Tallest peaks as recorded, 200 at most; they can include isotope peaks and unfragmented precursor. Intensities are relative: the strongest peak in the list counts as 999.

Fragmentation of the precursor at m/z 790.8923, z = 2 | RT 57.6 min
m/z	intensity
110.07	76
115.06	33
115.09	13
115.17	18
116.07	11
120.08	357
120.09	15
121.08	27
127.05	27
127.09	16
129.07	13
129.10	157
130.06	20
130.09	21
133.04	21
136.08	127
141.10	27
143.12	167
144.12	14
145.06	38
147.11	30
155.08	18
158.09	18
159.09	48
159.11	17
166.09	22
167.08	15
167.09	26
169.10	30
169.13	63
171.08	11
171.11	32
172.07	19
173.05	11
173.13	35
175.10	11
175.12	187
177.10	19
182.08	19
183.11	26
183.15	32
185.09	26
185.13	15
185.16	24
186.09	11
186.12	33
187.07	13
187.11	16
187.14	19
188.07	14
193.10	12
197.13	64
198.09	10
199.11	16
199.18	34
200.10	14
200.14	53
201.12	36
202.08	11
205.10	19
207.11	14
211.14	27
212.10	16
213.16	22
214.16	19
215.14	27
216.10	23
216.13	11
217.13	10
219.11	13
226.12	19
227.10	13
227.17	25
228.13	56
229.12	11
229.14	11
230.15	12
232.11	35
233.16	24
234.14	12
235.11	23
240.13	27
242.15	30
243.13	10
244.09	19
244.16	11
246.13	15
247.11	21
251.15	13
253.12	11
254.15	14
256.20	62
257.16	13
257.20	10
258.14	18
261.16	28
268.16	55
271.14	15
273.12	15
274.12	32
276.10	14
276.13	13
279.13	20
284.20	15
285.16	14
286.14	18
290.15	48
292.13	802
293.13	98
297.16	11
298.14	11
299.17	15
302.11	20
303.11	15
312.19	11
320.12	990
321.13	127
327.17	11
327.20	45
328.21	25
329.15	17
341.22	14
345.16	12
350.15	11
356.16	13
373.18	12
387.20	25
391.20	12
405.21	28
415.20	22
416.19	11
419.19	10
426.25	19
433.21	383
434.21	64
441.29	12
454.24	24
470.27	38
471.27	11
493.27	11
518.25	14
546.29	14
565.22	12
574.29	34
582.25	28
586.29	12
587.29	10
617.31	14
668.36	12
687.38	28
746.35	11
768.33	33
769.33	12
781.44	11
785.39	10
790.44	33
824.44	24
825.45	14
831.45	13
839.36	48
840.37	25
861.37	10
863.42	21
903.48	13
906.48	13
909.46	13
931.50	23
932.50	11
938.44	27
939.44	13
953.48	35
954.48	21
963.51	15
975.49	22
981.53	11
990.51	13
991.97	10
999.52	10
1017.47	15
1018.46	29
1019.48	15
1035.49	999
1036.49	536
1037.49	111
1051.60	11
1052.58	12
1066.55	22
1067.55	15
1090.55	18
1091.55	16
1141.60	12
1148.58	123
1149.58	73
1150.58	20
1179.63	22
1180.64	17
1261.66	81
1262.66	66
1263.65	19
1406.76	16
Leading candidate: [+57.0215]-DFLIPVAWYEDR
Assignment confidence: weak, 60%
Alternative assignments: D[+57.0215]FLIPVAWYEDR, very weak, 5%
Too few site-determining ions to place the modification firmly.
Annotation for the leading candidate: 120.08 = F immonium | 121.08 = F immonium isotope | 136.08 = Y immonium | 143.12 = int VA-CO | 144.12 = int VA-CO isotope | 145.06 = a1 | 158.09 = y1-NH3 | 159.09 = W immonium | 169.13 = int PV-CO | 171.11 = int VA | 173.05 = b1 | 175.12 = y1 | 183.15 = int IP-CO | 197.13 = int PV | 199.18 = int LI-CO | 211.14 = int IP | 227.17 = int LI | 233.16 = int FL-CO | 261.16 = int FL | 268.16 = int PVA | 273.12 = y2-NH3 | 290.15 = y2 | 292.13 = a2 | 293.13 = a2 isotope | 302.11 = b2-H2O | 320.12 = b2 | 321.13 = b2 isotope | 350.15 = int WY | 405.21 = a3 | 415.20 = b3-H2O | 419.19 = y3 | 433.21 = b3 | 434.21 = b3 isotope | 454.24 = int PVAW | 518.25 = y8++ | 546.29 = b4 | 565.22 = y4-NH3 | 582.25 = y4 | 617.31 = int PVAWY | 746.35 = int PVAWYE | 768.33 = y5 | 769.33 = y5 isotope | 938.44 = y7 | 939.44 = y7 isotope | 1017.47 = y8-H2O | 1018.46 = y8-NH3 | 1035.49 = y8 | 1036.49 = y8 isotope | 1037.49 = y8 2nd isotope | 1148.58 = y9 | 1149.58 = y9 isotope | 1150.58 = y9 2nd isotope | 1261.66 = y10 | 1262.66 = y10 isotope

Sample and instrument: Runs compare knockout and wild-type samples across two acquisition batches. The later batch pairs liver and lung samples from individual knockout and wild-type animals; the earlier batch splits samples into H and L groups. Recorded for this sample: material: liver. Protease: trypsin. The technique used to fragment the peptides was HCD.